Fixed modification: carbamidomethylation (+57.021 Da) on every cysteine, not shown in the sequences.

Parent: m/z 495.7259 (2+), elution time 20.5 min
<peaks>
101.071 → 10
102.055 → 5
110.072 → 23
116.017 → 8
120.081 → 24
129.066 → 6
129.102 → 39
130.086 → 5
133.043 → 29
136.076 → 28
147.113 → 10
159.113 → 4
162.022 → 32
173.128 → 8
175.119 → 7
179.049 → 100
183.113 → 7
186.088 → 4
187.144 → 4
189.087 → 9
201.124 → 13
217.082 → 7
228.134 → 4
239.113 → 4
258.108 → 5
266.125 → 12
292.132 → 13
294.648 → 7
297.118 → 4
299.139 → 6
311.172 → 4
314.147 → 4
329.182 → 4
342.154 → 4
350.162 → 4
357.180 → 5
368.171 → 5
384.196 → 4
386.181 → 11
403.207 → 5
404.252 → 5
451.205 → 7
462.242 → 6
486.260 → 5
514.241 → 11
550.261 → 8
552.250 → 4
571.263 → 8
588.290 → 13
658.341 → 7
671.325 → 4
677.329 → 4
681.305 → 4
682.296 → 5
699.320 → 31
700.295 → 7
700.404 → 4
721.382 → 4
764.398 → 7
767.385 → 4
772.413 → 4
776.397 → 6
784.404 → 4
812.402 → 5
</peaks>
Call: FTHQGQIC [secure]
Mass error: -1.7 ppm
Cleavages seen: 5 of 7
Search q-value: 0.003
Peptide ends: one end was not made by the enzyme
Order not shown by the fragments: F1-H3
Identified fragments:
101.071 → immonium Q
110.072 → immonium H
120.081 → immonium F
133.043 → immonium C(cam)
179.049 → y1
292.132 → y2
314.147 → internal QGQ
350.162 → b6^2
368.171 → b3-H2O
386.181 → b3
451.205 → internal HQGQ
514.241 → b4
571.263 → b5
671.325 → a6
681.305 → b6-H2O
682.296 → b6-NH3
699.320 → b6
812.402 → b7

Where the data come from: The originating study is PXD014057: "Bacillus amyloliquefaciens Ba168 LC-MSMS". The sample derives from Bacillus amyloliquefaciens. Experimental condition: strain: Ba168 (CGMCC 6462); material: culture supernatant proteins; medium: inorganic nitrogen medium (glucose, ammonium sulfate); time: 72 h; extract: ammonium sulfate precipitate, tryptic digest. Protein digestion was performed with trypsin. Spectra from Q Exactive.